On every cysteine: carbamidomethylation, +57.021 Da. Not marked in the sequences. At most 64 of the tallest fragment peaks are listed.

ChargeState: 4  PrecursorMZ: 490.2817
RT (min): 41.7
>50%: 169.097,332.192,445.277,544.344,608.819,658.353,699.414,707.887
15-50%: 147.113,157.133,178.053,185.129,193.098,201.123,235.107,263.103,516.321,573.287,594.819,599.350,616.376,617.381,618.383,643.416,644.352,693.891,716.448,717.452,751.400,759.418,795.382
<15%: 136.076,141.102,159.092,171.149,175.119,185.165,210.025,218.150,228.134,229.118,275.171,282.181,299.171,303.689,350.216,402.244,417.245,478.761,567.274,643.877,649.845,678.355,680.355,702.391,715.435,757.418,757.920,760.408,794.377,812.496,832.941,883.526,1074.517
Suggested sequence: KLTDDVQRPYVVVLGGAK (confident)
Mods: none | Monoisotopic mass: 1957.0997 Da | Backbone bonds with an ion: 11 of 17 | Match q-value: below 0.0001 | From protein: Phosphoglycerate kinase (pgk, A0A9R0NVD3) | Position in protein: 189-206 | Species: Amycolatopsis mediterranei | Neutral mass: 1957.098 Da
Marked peaks: 136.076 (imm Y); 147.113 (y1); 201.123 (y2-NH3); 218.150 (y2); 228.134 (internal VQ); 275.171 (y3); 299.171 (internal LGGA); 332.192 (y4); 445.277 (y5); 478.761 (b8++); 544.344 (y6); 573.287 (b5); 608.819 (b10++); 643.416 (y7); 643.877 (y12++); 649.845 (b11-NH3++); 658.353 (b11++); 707.887 (b12++); 757.418 (b13++)

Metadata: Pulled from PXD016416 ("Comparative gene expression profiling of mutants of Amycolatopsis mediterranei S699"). Taxon: Amycolatopsis mediterranei S699. Sample details: material: cells. Enzyme used for proteolysis: trypsin. Source instrument: Q Exactive.